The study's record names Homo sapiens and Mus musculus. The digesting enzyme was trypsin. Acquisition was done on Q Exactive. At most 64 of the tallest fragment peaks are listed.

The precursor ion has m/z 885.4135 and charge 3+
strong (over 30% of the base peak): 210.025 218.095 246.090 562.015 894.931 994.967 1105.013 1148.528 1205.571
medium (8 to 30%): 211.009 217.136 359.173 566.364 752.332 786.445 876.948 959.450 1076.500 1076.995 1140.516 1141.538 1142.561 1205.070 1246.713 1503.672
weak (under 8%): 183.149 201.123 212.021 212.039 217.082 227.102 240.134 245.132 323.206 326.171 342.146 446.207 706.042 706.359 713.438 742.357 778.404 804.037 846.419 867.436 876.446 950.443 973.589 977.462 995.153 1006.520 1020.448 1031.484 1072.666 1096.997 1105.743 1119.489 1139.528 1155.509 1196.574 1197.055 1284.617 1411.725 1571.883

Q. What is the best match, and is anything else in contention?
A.
1. NMLSGYAEPAHINDFMFEQQRR [0.99]

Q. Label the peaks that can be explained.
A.
y19²⁺: 1148.528
y14²⁺: 894.931
b2: 246.090
y20²⁺ iso1: 1205.571
y18²⁺: 1105.013
y16²⁺: 994.967
a2: 218.095
y20²⁺: 1205.070
b3: 359.173
y17²⁺ iso1: 1076.995
y17²⁺: 1076.500
y15²⁺: 959.450
internal ML-CO: 217.136
y15-H2O²⁺: 950.443
internal ML: 245.132
internal EP: 227.102
y19-H2O²⁺: 1139.528
internal LS: 201.123
y11²⁺: 742.357
b4: 446.207
b3-NH3: 342.146
y7-NH3: 977.462

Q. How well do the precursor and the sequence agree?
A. Theory gives m/z 885.4128; the error is then +0.8 ppm.

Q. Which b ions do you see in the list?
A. b2, b3 and b4.